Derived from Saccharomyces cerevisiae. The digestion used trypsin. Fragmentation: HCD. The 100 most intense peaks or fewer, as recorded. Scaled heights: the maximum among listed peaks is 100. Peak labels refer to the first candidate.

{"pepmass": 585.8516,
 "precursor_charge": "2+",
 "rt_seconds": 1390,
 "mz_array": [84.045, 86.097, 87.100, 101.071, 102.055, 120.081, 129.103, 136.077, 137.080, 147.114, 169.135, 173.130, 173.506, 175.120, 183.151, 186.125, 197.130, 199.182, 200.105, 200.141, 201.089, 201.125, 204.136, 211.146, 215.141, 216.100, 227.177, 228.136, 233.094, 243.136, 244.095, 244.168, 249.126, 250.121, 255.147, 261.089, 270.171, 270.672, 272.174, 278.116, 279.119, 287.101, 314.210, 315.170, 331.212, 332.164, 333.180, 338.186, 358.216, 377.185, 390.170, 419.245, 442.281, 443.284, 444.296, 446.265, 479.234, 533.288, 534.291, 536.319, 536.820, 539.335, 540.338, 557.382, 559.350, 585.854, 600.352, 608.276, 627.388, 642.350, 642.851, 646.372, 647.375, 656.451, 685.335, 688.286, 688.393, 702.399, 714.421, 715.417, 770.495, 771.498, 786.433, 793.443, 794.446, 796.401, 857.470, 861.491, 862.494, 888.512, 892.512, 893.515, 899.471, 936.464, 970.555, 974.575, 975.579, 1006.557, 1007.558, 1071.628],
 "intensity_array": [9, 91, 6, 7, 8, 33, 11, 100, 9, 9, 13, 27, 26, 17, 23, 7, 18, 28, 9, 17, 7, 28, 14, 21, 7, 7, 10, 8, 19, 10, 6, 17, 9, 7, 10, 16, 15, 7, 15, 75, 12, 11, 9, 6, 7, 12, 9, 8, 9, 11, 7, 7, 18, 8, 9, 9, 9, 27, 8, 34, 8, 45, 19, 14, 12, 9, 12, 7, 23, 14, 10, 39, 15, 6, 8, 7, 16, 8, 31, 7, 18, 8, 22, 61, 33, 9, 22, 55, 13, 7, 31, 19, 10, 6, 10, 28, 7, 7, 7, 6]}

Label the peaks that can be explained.
y1 +R 175.120 | y5 627.388 | y6 +S 714.421 | y7 +F 861.491 | y8 +L 974.575 | y9 +P 1071.628 | y9++ 536.319 | b2 +VP 197.130 | a2 169.135 | prec++ 585.854 | int. FSP 332.164 | int. PLF 358.216 | E-H2O immonium 84.045 | L/I immonium 86.097 | E immonium 102.055 | F immonium 120.081 | L/I immonium M+1 87.100 | y9++ M+1 536.820 | y7 M+1 862.494 | y8 M+1 975.579

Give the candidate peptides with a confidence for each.
VPLFSPLIER
Estimated confidence: very high, 99%

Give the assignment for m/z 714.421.
The peak at m/z 714.421 comes from y6, that is, the last 6 residues (SPLIER), charge 1+.

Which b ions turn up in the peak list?
b2.